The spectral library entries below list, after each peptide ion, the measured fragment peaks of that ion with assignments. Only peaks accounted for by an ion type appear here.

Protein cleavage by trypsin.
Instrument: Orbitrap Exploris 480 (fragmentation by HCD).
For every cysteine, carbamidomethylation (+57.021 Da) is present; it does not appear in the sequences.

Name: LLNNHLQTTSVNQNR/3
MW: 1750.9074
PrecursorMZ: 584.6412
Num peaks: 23
101.07 13 Q immonium
110.07 18 H immonium
175.12 95 y(1)
199.18 100 a(2)
227.18 54 b(2)
366.15 20 int. NNH
417.22 17 y(3)
479.23 17 int. LNNH
531.26 79 y(4)
592.32 14 b(5)
630.33 35 y(5)
649.33 19 y(11)^2
705.40 13 b(6)
717.36 84 y(6)
754.86 31 y(13)-NH3^2
763.38 58 y(13)^2
811.41 21 y(14)-NH3^2
818.41 34 y(7)
819.92 45 y(14)^2
833.46 14 b(7)
919.46 44 y(8)
1047.52 36 y(9)
1160.61 20 y(10)
Match confidence: 99%

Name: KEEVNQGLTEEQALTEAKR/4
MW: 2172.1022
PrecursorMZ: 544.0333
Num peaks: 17
101.07 41 Q immonium
175.12 27 y(1)
393.19 22 b(7)^2
514.28 20 y(9)-H2O^2
523.29 34 y(9)^2
587.81 37 y(10)^2
600.30 22 b(5)
604.34 61 y(5)
620.29 50 b(11)-H2O^2
638.33 100 y(11)^2
717.43 39 y(6)
723.38 36 y(13)^2
768.35 24 b(7)-NH3
785.38 46 b(7)
788.47 45 y(7)
916.52 31 y(8)
1045.57 26 y(9)
Match confidence: 99%

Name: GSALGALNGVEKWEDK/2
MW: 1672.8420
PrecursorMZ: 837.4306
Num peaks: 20
129.10 69 y(1)-H2O
147.11 39 y(1)
198.09 75 b(3)-H2O
216.10 45 b(3)
262.14 40 y(2)
439.23 25 b(6)-H2O
457.24 24 b(6)
577.26 36 y(4)
673.34 47 y(12)^2
705.36 26 y(5)
729.88 41 y(13)^2
765.40 20 y(14)^2
828.43 36 prec-H2O^2
828.92 49 prec-NH3^2
834.40 26 y(6)
990.49 43 y(8)
1104.53 79 y(9)
1217.62 61 y(10)
1288.65 22 y(11)
1345.67 100 y(12)
Match confidence: 99%